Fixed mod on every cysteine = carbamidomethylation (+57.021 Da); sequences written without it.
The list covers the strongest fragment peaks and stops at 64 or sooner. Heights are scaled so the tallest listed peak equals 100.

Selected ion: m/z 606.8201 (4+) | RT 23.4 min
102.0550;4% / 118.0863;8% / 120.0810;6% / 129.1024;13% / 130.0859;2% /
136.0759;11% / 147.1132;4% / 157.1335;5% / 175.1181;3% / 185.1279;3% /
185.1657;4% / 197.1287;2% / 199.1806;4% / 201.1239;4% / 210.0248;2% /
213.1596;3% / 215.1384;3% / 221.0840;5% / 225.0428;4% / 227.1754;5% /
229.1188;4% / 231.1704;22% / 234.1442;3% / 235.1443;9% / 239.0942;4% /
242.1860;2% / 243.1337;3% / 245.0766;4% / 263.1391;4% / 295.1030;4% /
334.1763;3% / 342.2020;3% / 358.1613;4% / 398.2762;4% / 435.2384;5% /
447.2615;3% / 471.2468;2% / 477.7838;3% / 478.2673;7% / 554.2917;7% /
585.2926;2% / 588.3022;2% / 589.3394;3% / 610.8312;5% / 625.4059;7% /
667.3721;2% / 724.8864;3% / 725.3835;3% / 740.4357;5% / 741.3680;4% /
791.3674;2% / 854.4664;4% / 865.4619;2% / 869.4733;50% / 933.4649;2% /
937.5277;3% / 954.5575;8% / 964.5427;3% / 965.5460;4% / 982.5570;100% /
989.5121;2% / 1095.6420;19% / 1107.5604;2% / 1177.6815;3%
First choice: YVAIIDATEDLIGNAHHLPFSK
Posterior probability: 0.99
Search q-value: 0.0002
Protein: DNA repair protein (VC_1909, Q9KQT9)
Residues: 49-70
Taxon: Vibrio cholerae
Observed mass: 2423.251 Da
Fragment ions:
ion	m/z
y1	147.1132
y2	234.1442
y4	478.2673
y7	865.4619
y10	1107.5604
y10^2+	554.2917
y11^2+	610.8312
y12^2+	667.3721
y13^2+	724.8864
y18^2+	989.5121
b2	263.1391
b3	334.1763
b4	447.2615
y1-H2O	129.1024
y1-NH3	130.0859
a2	235.1443
imm(E)	102.0550
imm(F)	120.0810
imm(Y)	136.0759
y13^2+ isotope	725.3835

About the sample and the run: The material is from Vibrio cholerae O1 biovar El Tor str. N16961. Conditions of this sample: strain: N16961; material: membrane fraction; fraction: gel band 10. Protein cleavage by trypsin. What were the spectra measured on? Orbitrap Fusion Lumos.